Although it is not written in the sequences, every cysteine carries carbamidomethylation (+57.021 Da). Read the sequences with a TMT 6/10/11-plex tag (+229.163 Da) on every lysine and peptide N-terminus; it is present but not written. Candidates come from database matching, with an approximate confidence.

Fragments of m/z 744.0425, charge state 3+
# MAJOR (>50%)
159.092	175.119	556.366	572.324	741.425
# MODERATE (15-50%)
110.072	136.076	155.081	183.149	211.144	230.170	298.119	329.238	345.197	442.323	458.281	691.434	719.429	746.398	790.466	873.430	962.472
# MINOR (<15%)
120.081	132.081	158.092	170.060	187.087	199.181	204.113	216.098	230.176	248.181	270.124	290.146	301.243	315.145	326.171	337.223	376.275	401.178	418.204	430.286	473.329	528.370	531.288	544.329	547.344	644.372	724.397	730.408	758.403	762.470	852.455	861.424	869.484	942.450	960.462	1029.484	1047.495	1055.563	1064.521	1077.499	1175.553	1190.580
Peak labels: y1-NH3 at 158.092; Imm-W at 159.092; y1 at 175.119; PL-CO internal at 183.149; PL internal at 211.144; SQ internal at 216.098; intact tag at 230.170; y2 at 290.146; QW internal at 315.145; b1 at 345.197; y3-NH3 at 401.178; y3 at 418.204; a2 at 430.286; b2 at 458.281; y4 at 531.288; a3 at 544.329; b3 at 572.324; y5 at 644.372; y6-NH3 at 724.397; a4 at 730.408; y6 at 741.425; b4 at 758.403; y7-NH3 at 852.455; y7 at 869.484; b5 at 873.430; b6-H2O at 942.450; b6 at 960.462; b7-H2O at 1029.484; b7 at 1047.495; y8 at 1055.563; b8 at 1175.553
Candidates:
1. DINWDSSQWQPLIQDR (99%)
From protein: Regulator of nonsense transcripts 1 (UPF1, Q92900)
Protein positions: 221-236
Taxon: Homo sapiens
Looks chimeric with: VLNYAPGPLDTDMQQLAR/3 at m/z 744.40, with b2 at 442.323; b3 at 556.366; b4 at 719.429; y6 at 746.398; b5 at 790.466; y7 at 861.424; y8 at 962.472; y9 at 1077.499; y10 at 1190.580

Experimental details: The biological source of the sample is Homo sapiens. Conditions of this sample: run type: fraction series; material: cells; fraction: 4. Peptides were produced with trypsin as the protease. The peptide ions were fragmented by HCD; the mass spectrometer was Q Exactive HF.